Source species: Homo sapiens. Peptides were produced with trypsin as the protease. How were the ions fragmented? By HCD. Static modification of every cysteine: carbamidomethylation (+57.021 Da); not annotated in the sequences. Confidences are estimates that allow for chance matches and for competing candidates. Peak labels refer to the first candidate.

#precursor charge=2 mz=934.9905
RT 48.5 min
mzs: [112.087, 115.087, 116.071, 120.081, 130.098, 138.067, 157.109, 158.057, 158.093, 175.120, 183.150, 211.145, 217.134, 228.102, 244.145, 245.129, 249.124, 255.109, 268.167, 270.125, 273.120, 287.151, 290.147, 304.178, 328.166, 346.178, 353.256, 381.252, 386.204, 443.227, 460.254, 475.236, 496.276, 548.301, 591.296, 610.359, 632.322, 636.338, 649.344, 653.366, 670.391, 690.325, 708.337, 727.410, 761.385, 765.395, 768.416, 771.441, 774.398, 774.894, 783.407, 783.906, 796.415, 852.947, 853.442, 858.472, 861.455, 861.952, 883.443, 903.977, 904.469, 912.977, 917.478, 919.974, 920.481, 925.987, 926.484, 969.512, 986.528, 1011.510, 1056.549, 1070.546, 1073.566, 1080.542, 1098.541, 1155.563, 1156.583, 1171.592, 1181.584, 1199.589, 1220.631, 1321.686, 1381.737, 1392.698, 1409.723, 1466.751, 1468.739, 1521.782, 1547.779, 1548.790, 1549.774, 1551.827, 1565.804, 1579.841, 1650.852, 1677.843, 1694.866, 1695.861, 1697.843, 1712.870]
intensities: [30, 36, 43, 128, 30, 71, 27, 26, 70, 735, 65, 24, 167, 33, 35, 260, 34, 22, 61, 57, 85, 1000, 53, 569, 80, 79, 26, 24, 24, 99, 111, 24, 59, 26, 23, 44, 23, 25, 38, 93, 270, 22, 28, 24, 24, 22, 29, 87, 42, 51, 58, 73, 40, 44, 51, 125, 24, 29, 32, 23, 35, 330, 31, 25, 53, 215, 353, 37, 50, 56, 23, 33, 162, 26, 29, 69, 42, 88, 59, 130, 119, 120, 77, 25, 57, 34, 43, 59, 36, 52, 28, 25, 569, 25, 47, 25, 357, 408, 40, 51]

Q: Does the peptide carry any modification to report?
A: Modifications to report: none.

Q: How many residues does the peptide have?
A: 16 residues.

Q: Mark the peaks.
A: y1 175.120, y2 290.147, y4 460.254, y6 670.391, y7 771.441, y8 858.472, y9 986.528, y10 1073.566, y11 1220.631, y12 1321.686, y13 1468.739, y14 1565.804, y14^2 783.407, y15^2 861.455, b2 304.178, b4 548.301, b5 649.344, b6 796.415, b7 883.443, b8 1011.510, b9 1098.541, b10 1199.589, b12 1409.723, b13 1466.751, b14 1579.841, b15 1694.866, y1-H2O 157.109, y1-NH3 158.093, y2-NH3 273.120, y3-NH3 386.204, y4-NH3 443.227, y6-NH3 653.366, y9-NH3 969.512, y14-H2O 1547.779, y14-H2O^2 774.398, y14-NH3^2 774.894, y15-NH3^2 852.947, b2-NH3 287.151, b5-NH3 632.322, b10-H2O 1181.584, b10-H2O^2 591.296, b12-NH3 1392.698, b15-NH3 1677.843, a9 1070.546, a10 1171.592, a12 1381.737, precursor-H2O^2 925.987, precursor-NH3^2 926.484, internal PI-CO 183.150, internal PI 211.145, internal PF-CO 217.134, internal PF 245.129, internal FT 249.124, internal PIG 268.167, internal PFT-H2O 328.166, internal PFT 346.178, internal PIGL 381.252, internal PIGLD 496.276, internal PFTFSQ 708.337, imm(R-NH3) 112.087, imm(F) 120.081, y14^2 iso1 783.906, y15-NH3^2 iso1 853.442, y15^2 iso1 861.952, y14-H2O iso1 1548.790, b15 iso1 1695.861

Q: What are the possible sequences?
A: FRPFTFSQSTPIGLDR
Estimated confidence: 99%
Alternatives: none